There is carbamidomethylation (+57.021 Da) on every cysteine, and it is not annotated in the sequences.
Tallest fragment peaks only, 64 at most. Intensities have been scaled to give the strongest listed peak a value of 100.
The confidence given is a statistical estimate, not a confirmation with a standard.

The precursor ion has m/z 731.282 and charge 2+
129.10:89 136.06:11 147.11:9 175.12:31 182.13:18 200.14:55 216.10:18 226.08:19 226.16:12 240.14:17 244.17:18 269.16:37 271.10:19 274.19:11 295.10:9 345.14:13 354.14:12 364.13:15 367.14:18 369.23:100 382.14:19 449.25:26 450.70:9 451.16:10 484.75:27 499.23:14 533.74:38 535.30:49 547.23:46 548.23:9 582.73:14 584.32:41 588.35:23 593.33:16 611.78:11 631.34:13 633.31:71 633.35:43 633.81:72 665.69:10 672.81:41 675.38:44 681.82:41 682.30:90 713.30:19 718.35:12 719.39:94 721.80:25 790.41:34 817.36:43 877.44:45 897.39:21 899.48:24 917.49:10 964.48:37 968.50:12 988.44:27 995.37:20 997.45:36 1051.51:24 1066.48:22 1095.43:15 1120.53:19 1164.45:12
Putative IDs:
1) AKS(+79.97)PT(+79.97)PSPS(+79.97)PPR, probability 0.95
Chemical formula: C53H91N16O26P3; Theoretical neutral mass: 1460.5503 Da; Measured neutral mass: 1460.549 Da
Fragment ions: 369.23 (y3), 719.39 (y7-H3PO4), 682.30 (p-H3PO4(2+)), 200.14 (b2), 535.30 (y5-H3PO4), 547.23 (b5-H3PO4), 817.36 (y7), 269.16 (b3-H3PO4), 997.45 (y9-H3PO4), 175.12 (y1), 995.37 (b9-H3PO4), 367.14 (b3), 182.13 (b2-H2O), 1095.43 (y9), 582.73 (y10-H3PO4(2+)), 499.23 (y9-H3PO4(2+)), 1164.45 (y10-H3PO4), 450.70 (y8-H3PO4(2+)), 548.23 (b5-H3PO4 iso1)

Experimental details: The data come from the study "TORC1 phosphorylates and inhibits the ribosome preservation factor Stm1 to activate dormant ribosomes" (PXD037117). Organisms in this study: Saccharomyces cerevisiae and Homo sapiens. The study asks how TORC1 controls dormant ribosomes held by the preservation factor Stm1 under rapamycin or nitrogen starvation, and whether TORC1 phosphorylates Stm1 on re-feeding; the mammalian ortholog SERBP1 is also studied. The peptides were measured on Orbitrap Fusion Lumos.